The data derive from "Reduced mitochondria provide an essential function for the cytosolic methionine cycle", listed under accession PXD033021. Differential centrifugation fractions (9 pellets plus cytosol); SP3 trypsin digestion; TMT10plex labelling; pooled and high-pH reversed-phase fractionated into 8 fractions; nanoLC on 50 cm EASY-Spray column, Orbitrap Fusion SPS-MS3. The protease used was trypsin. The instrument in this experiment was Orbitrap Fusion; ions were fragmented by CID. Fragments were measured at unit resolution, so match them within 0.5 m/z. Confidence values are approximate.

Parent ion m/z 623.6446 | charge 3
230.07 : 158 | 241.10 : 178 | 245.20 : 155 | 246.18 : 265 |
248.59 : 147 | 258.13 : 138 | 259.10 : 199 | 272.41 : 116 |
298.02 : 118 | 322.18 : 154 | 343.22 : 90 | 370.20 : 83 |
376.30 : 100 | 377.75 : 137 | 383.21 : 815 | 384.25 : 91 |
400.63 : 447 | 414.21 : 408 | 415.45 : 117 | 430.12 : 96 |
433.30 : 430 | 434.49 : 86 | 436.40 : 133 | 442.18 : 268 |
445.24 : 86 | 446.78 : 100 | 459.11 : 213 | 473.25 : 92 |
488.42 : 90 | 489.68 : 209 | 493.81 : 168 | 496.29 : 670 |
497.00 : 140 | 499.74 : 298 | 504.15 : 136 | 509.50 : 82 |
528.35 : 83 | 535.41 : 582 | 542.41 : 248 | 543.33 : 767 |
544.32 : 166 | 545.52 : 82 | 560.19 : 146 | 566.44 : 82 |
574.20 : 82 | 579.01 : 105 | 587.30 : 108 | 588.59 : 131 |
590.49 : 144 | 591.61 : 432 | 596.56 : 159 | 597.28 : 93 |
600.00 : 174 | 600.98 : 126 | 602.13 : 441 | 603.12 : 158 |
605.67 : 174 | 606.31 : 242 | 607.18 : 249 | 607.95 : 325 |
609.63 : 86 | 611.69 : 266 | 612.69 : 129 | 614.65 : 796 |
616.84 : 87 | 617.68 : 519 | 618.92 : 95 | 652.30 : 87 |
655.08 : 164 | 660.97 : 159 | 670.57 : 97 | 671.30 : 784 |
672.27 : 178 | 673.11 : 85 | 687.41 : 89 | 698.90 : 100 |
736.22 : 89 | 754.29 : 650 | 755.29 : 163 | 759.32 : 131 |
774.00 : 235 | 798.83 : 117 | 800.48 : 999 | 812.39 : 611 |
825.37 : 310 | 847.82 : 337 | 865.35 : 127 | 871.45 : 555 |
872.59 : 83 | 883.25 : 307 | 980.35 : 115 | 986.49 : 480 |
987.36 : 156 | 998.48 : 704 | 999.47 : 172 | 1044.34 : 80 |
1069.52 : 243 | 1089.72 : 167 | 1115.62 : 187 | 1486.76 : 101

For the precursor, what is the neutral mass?
The neutral mass is 1867.912 Da, from (m/z − 1.00728) × 3.

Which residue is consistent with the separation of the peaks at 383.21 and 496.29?
For a gap of 113.08, the match is leucine or isoleucine (L/I), with residue mass 113.08.

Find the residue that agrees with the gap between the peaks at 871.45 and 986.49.
The gap amounts to 115.04; the matching residue is aspartate (D) at residue mass 115.03.

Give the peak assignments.
ion	m/z
y2	246.18
b1	343.22
y6++	377.75
y3	383.21
y3 isotope	384.25
b2	414.21
y7++	442.18
b7++	493.81
y4	496.29
y8++	499.74
y9++	535.41
b3	543.33
b3 isotope	544.32
y10++	600.00
p-H2O+++	617.68
b4	671.30
b4 isotope	672.27
b10++	687.41
y6	754.29
y6 isotope	755.29
b5	800.48
b12++	812.39
b13++	847.82
b6	871.45
b6 isotope	872.59
b7	986.49
b7 isotope	987.36
y8	998.48
y8 isotope	999.47
y9	1069.52
b8	1115.62
b11	1486.76

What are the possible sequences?
[+229.1629]-LAEQEADEEELHAR
Certainty: firm
Alternative assignments: none found

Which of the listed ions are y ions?
y2, y3, y4, y6, y7, y8, y9 and y10.

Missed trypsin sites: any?
No.

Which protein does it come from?
Uncharacterized protein (PAPYR_13529, A0ABQ8U067), residues 51 to 64.

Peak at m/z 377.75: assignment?
The ion y6++ accounts for m/z 377.75: the last 6 residues (EELHAR), charge 2+.